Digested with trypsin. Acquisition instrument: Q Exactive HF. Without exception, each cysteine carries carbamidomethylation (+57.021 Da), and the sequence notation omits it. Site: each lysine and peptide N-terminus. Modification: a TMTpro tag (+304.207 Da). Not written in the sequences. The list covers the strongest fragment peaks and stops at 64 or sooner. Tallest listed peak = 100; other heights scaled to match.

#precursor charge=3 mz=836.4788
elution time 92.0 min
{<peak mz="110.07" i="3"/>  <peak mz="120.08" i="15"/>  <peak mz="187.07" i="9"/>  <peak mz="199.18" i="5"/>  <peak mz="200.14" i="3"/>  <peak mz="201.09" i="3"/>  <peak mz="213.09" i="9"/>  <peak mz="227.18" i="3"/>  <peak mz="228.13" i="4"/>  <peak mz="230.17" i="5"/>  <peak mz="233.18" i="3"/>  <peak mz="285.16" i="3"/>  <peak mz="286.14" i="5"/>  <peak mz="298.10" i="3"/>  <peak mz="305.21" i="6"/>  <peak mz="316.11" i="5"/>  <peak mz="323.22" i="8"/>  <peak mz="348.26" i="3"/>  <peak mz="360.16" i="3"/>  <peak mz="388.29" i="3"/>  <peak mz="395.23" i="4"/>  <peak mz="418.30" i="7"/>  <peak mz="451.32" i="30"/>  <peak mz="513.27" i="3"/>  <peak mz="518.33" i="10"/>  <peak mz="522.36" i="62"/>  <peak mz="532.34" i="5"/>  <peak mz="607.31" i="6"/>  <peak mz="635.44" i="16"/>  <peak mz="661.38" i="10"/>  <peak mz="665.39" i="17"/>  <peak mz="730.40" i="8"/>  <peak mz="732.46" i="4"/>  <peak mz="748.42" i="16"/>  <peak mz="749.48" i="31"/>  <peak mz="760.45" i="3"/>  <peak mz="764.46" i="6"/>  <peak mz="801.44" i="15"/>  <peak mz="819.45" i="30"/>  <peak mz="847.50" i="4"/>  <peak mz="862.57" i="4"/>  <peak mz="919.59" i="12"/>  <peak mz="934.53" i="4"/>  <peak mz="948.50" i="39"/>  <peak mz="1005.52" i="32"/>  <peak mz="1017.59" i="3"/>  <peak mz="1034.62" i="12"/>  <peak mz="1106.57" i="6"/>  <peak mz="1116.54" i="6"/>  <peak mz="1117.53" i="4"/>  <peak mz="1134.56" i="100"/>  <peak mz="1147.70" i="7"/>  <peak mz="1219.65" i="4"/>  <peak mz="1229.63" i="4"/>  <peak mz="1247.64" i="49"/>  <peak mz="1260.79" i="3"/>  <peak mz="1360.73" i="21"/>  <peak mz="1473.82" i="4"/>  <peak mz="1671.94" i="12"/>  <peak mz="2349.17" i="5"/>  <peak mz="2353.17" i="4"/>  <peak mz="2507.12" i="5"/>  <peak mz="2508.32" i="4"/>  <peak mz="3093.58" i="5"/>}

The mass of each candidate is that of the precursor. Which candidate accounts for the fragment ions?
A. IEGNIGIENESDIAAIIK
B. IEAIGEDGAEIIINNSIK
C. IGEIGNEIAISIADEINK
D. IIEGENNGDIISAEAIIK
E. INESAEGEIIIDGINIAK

INESAEGEIIIDGINIAK (E). b and y ions matched to peaks: 2 for A, 2 for B, 2 for C, 3 for D and 20 for E.

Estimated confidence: high, 99%
Peak assignments:
| m/z | ion |
|---|---|
| 187.07 | internal EG |
| 199.18 | internal II-28 |
| 200.14 | internal IN-28 |
| 201.09 | internal AE |
| 227.18 | internal II |
| 228.13 | internal IN |
| 285.16 | internal GIN |
| 286.14 | internal IDG |
| 298.10 | internal EGE-18 |
| 305.21 | tag ion |
| 316.11 | internal EGE |
| 418.30 | b1 |
| 451.32 | y1 |
| 522.36 | y2 |
| 532.34 | b2 |
| 635.44 | y3 |
| 661.38 | b3 |
| 730.40 | b4-18 |
| 732.46 | y4-17 |
| 748.42 | b4 |
| 749.48 | y4 |
| 801.44 | b5-18 |
| 819.45 | b5 |
| 862.57 | y5 |
| 919.59 | y6 |
| 948.50 | b6 |
| 1005.52 | b7 |
| 1017.59 | y7-17 |
| 1034.62 | y7 |
| 1106.57 | a8 |
| 1116.54 | b8-18 |
| 1117.53 | b8-17 |
| 1134.56 | b8 |
| 1147.70 | y8 |
| 1219.65 | a9 |
| 1229.63 | b9-18 |
| 1247.64 | b9 |
| 1260.79 | y9 |
| 1360.73 | b10 |
| 1473.82 | b11 |
| 1671.94 | y13-17 |